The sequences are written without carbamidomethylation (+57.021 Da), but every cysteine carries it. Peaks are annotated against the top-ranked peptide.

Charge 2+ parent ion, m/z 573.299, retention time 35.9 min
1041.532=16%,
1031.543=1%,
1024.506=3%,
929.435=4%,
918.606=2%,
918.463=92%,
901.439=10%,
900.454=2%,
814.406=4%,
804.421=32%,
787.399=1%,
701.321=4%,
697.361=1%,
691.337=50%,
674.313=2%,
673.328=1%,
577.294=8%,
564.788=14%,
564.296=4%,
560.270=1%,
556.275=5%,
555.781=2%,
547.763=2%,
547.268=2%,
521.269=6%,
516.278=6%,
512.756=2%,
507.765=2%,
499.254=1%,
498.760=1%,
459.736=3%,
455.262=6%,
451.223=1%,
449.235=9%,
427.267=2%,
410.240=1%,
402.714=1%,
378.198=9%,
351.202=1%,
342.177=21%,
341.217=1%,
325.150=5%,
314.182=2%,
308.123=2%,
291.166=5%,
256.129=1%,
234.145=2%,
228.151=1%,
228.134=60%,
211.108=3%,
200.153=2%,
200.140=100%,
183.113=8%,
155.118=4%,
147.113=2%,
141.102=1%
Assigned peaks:
147.113 → y1
200.140 → a2
211.108 → b2-NH3
228.134 → b2
234.145 → y2
291.166 → y3
314.182 → a3
325.150 → b3-NH3
341.217 → int(LNI)
342.177 → b3
378.198 → y4
402.714 → y8++
427.267 → a4
449.235 → y5
451.223 → y9-NH3++
455.262 → b4
459.736 → y9++
507.765 → y10-NH3++
516.278 → y10++
560.270 → y6-NH3
564.296 → parent-H2O++
564.788 → parent-NH3++
577.294 → y6
673.328 → y7-H2O
674.313 → y7-NH3
691.337 → y7
697.361 → b6
787.399 → y8-NH3
804.421 → y8
900.454 → y9-H2O
901.439 → y9-NH3
918.463 → y9
1031.543 → y10
Proposed sequence: NLNINQASGSK (0.99)
PTMs: none | Calculated mass: 1144.5836 Da | Explained intensity: 86% | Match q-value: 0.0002 | Source protein: Pre-mRNA-splicing factor cwf24 (cwf24, Q9P6R8) | Residues: 5-15 | Measured neutral mass: 1144.583 Da | Stretches of unproven order: none

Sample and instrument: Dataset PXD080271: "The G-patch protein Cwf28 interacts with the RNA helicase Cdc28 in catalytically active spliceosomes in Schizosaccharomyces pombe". The material is from Schizosaccharomyces pombe. Recorded for this sample: strain: h- cwf28-TAP::KanMX4; genotype: Cwf28 C-terminally TAP-tagged; material: tandem affinity purification eluate from cells; treatment: bait: Cwf28-TAP; medium: YE + 5S, 32 °C; extract: tandem affinity purification, tryptic digest. Proteolytic enzyme: trypsin. These are HCD spectra acquired on LTQ Orbitrap Elite.